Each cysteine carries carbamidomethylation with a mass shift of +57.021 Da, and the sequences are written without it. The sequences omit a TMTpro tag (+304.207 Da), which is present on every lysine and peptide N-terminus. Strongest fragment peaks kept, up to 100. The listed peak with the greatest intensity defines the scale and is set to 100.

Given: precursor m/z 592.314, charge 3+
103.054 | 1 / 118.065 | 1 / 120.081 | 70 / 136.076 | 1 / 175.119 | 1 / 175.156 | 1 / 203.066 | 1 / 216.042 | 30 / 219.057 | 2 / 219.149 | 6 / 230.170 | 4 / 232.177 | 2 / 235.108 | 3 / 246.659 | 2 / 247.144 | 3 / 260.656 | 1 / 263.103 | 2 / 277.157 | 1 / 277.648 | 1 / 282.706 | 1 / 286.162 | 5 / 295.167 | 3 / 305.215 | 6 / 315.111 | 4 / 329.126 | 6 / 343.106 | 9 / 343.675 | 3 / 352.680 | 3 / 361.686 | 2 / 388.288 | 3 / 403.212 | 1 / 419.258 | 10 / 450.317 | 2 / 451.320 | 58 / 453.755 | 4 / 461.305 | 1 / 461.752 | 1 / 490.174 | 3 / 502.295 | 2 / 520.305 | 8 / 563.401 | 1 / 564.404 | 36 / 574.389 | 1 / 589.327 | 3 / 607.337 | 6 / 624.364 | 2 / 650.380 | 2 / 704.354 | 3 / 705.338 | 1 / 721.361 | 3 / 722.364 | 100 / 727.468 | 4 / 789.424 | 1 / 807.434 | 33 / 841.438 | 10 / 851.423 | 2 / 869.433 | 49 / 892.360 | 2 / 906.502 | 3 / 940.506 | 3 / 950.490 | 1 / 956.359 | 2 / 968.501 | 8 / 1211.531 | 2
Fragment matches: 451.320: y1 +K | 564.404: y2 +L | 282.706: y2^2 | 807.434: y3 +Y(ph) | 906.502: y4 +V | 453.755: y4^2 | 419.258: b1 +N | 520.305: b2 +T | 607.337: b3 +S | 722.364: b4 +D | 869.433: b5 +F | 968.501: b6 +V | 1211.531: b7 +Y(ph) | 789.424: y3-H2O | 502.295: b2-H2O | 589.327: b3-H2O | 704.354: b4-H2O | 705.338: b4-NH3 | 851.423: b5-H2O | 950.490: b6-H2O | 841.438: a5 | 940.506: a6 | 203.066: int SD | 219.149: int FV-CO | 235.108: int DF-CO | 247.144: int FV | 263.103: int DF | 315.111: int VY(ph)-CO | 343.106: int VY(ph) | 490.174: int FVY(ph) | 120.081: immonium F | 136.076: immonium Y | 216.042: immonium Y(ph) | 305.215: whole tag
Top hit: NTSDFVY(ph)LK
Confidence in the match: firm, 99%
Bond coverage: 8 of 8 | Protein's organism: Homo sapiens | Observed mass: 1773.920 Da | Order not shown by the fragments: none

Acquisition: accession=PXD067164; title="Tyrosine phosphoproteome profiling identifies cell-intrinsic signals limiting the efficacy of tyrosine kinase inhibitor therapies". Biological source: Homo sapiens. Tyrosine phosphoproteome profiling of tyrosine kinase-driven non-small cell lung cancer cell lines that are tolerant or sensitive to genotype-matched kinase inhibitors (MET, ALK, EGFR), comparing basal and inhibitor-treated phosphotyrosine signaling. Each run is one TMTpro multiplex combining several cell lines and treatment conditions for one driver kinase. The sample: material: cultured cancer cells; medium: RPMI-1640 with 10% FBS; extract: phosphotyrosine peptide immunoprecipitation then Fe-NTA enrichment. Digestion protease: trypsin. Measured on Orbitrap Exploris 480 (HCD).